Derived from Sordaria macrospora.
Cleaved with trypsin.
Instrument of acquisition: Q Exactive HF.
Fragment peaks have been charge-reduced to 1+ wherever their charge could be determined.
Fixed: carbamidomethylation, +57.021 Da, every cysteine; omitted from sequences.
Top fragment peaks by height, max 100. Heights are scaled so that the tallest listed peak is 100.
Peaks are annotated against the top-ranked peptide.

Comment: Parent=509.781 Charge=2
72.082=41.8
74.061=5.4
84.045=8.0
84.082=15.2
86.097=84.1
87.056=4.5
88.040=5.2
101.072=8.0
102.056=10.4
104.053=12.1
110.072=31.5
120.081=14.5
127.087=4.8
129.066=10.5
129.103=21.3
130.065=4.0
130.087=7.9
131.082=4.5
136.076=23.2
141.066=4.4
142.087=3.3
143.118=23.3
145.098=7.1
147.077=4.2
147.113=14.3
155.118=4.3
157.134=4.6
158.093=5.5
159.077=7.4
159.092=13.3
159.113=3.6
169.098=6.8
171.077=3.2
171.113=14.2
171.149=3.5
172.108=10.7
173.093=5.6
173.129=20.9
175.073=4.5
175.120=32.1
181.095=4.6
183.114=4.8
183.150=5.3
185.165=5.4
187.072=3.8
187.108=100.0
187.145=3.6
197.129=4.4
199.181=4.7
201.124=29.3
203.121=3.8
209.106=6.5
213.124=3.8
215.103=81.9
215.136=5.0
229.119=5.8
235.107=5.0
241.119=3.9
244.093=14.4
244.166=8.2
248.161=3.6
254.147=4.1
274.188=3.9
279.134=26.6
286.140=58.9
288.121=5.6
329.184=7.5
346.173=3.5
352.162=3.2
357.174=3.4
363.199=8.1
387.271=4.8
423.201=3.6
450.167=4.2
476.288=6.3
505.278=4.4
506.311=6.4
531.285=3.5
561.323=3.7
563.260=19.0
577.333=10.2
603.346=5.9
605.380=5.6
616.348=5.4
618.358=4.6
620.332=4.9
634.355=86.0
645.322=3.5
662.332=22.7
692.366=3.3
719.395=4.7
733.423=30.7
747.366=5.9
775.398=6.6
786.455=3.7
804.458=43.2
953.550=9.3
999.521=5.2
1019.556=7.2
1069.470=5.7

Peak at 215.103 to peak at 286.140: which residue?
A difference of 71.037 is observed; it matches alanine (A), residue mass 71.037.

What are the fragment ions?
m/z 175.120: y(1) +R
m/z 363.199: y(3) +ST
m/z 476.288: y(4) +L
m/z 577.333: y(5) +T
m/z 634.355: y(6) +G
m/z 733.423: y(7) +V
m/z 804.458: y(8) +A
m/z 215.103: b(2) +DV
m/z 286.140: b(3) +A
m/z 158.093: y(1)-NH3
m/z 346.173: y(3)-NH3
m/z 616.348: y(6)-H2O
m/z 786.455: y(8)-H2O
m/z 88.040: a(1)
m/z 187.108: a(2)
m/z 131.082: int(GT-CO)
m/z 141.066: int(GT-H2O)
m/z 143.118: int(VA-CO)
m/z 159.077: int(GT)
m/z 171.113: int(VA)
m/z 173.129: int(LS-CO)
m/z 183.114: int(LS-H2O)
m/z 201.124: int(LS)
m/z 329.184: int(AVGT)
m/z 72.082: immonium V
m/z 74.061: immonium T
m/z 86.097: immonium L/I

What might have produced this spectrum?
1. DVAVGTLSTR (99%)

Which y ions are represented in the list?
y1, y3, y4, y5, y6, y7 and y8.

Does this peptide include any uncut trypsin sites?
Zero.

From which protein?
MPN domain-containing protein (SMACR_02307, A0A8S9A0N4), residues 189 to 198.